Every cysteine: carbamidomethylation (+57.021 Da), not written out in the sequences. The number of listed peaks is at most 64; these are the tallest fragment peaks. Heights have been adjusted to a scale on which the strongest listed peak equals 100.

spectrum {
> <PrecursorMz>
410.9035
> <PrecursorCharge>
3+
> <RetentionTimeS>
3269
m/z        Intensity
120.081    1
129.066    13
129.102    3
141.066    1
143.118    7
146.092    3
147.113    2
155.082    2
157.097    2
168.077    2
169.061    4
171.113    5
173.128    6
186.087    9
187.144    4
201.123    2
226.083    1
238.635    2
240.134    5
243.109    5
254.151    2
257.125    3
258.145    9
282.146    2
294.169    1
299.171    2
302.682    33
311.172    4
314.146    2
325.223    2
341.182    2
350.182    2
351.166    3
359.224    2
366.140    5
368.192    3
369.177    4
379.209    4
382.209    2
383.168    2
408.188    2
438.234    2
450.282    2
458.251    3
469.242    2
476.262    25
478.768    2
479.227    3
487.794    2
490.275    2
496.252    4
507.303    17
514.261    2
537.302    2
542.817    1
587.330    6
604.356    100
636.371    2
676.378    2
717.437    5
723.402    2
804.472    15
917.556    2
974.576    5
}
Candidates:
1) AGQGLSIPGFRK	0.99
Formula: C55H91N17O15 | Explained intensity: 74% | Backbone bonds with an ion: 9 of 11 | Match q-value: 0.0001 | Protein: Trigger factor (tig, A0A857DJN7) | Organism: Dehalobacter restrictus | Measured neutral mass: 1229.689 Da | Residues the ladder does not order: A1-G2, F10-R11
Assigned peaks: 120.08 = immonium F, 129.07 = b2, 129.10 = y1-H2O, 143.12 = internal GL-CO, 147.11 = y1, 155.08 = internal PG, 171.11 = internal GL, 173.13 = internal LS-CO, 186.09 = internal GQ, 201.12 = internal LS, 240.13 = internal GLS-H2O, 243.11 = internal GQG, 257.13 = b3, 258.15 = internal GLS, 294.17 = y5-NH3++, 299.17 = internal QGL, 302.68 = y5++, 314.15 = b4, 359.22 = y6++, 450.28 = y3, 458.25 = internal PGFR, 487.79 = y9++, 490.28 = y4-NH3, 496.25 = b6-H2O, 507.30 = y4, 514.26 = b6, 542.82 = y10-H2O++, 587.33 = y5-NH3, 604.36 = y5, 717.44 = y6, 804.47 = y7, 917.56 = y8, 974.58 = y9

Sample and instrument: Source organism: Dehalobacter restrictus. The protease here was trypsin. Spectra were acquired by HCD fragmentation; the instrument was Orbitrap Exploris 480.